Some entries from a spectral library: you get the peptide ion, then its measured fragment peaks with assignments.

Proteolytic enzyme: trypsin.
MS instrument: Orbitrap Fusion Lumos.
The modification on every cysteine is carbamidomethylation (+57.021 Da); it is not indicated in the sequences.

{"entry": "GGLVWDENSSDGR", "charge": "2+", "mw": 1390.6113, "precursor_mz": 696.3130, "ions": [[127.086, 4], [129.102, 2], [147.112, 2], [159.091, 8, "imm(W)"], [175.119, 4, "y1"], [183.112, 2], [185.165, 4], [200.139, 6, "a3"], [228.134, 44, "b3"], [232.140, 23, "y2"], [258.159, 3, "int. VW-CO"], [285.086, 2], [286.154, 3, "int. VW"], [299.207, 13, "a4"], [301.130, 2], [302.112, 2, "int. WD"], [322.186, 2], [323.190, 3], [327.202, 7, "b4"], [347.168, 2, "y3"], [369.192, 2], [386.217, 2], [414.213, 2], [434.198, 4, "y4"], [468.262, 2], [485.287, 2, "a5"], [513.280, 4, "b5"], [521.230, 7, "y5"], [618.247, 2, "y6-NH3"], [635.272, 13, "y6"], [746.301, 6, "y7-H2O"], [764.315, 34, "y7"], [861.331, 2, "y8-H2O"], [862.315, 3, "y8-NH3"], [879.342, 58, "y8"], [1030.377, 2], [1047.409, 4, "y9-H2O"], [1048.394, 8, "y9-NH3"], [1065.421, 100, "y9"], [1164.489, 11, "y10"]]}
ID confidence: 0.99

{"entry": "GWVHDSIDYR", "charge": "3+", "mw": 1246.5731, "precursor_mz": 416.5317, "ions": [[102.055, 8], [110.071, 22, "imm(H)"], [132.081, 28], [145.097, 7], [159.091, 7, "imm(W)"], [166.061, 14], [170.060, 8], [173.092, 20], [175.119, 15, "y1"], [185.091, 9], [187.086, 17], [197.128, 15], [202.118, 7], [208.116, 7], [209.140, 7], [215.138, 24], [216.113, 26, "a2"], [216.142, 30], [220.108, 8], [225.123, 14], [226.126, 19], [237.134, 21], [243.133, 9], [244.108, 12, "b2"], [244.137, 14], [253.092, 12], [268.129, 11], [287.179, 9], [308.160, 14], [309.163, 57], [326.171, 6], [327.173, 33], [338.182, 100, "y2"], [345.185, 8], [352.205, 8], [398.209, 9], [568.236, 11], [653.321, 18, "y5"], [768.350, 39, "y6"], [905.409, 50, "y7"]]}
ID confidence: 0.99

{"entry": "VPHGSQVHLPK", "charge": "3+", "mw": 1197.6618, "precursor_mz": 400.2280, "ions": [[101.070, 12, "imm(Q)"], [110.071, 85, "imm(H)"], [129.102, 38, "y1-H2O"], [130.086, 18, "y1-NH3"], [147.113, 33, "y1"], [166.061, 19], [169.133, 9, "a2"], [178.192, 9], [195.087, 9, "int. HG"], [199.180, 30], [223.155, 12, "int. HL-CO"], [226.154, 25, "y2-H2O"], [235.118, 27, "int. PH"], [244.165, 99, "y2"], [247.657, 14, "y4^2+"], [251.150, 25, "int. HL"], [278.152, 13], [317.192, 9], [357.249, 16, "y3"], [410.179, 13, "int. HGSQ"], [445.251, 23], [481.250, 11], [494.309, 9, "y4"], [509.246, 41], [555.299, 11], [556.283, 13], [573.309, 71], [606.299, 22, "b6"], [618.309, 34], [622.328, 20], [646.305, 72], [686.392, 25], [731.394, 18], [743.357, 30], [759.388, 39], [856.445, 11], [865.486, 15, "y8"], [1002.544, 100, "y9"], [1012.533, 13], [1099.599, 33, "y10"]]}
ID confidence: 0.99